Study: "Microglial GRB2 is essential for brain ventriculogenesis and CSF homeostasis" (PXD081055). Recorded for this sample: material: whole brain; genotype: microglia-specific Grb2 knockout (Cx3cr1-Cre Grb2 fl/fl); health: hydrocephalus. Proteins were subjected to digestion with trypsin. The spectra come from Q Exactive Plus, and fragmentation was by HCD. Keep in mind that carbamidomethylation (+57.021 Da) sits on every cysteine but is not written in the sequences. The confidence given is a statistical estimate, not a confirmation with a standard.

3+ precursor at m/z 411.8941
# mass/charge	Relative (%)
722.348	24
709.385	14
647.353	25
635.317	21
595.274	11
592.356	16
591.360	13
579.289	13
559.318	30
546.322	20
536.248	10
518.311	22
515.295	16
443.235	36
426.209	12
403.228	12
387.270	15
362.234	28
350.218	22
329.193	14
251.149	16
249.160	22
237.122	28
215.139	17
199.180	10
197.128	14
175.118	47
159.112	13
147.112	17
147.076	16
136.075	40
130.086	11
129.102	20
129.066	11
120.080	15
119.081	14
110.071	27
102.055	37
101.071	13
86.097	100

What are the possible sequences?
VIHIQAENGPR
P(correct): 99%

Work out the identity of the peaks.
175.118 (y(1)); 329.193 (y(3)); 443.235 (y(4)); 350.218 (b(3)); 591.360 (b(5)); 426.209 (y(4)-NH3); 86.097 (L/I immonium); 101.071 (Q immonium); 102.055 (E immonium); 110.071 (H immonium)

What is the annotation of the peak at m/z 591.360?
The ion b(5) gives the peak at m/z 591.360; it corresponds to the first 5 residues (VIHIQ), charge 1+.

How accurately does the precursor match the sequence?
m/z (calc) = 411.8948; error = -1.7 ppm.

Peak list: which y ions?
y1, y3 and y4.

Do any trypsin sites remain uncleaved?
No.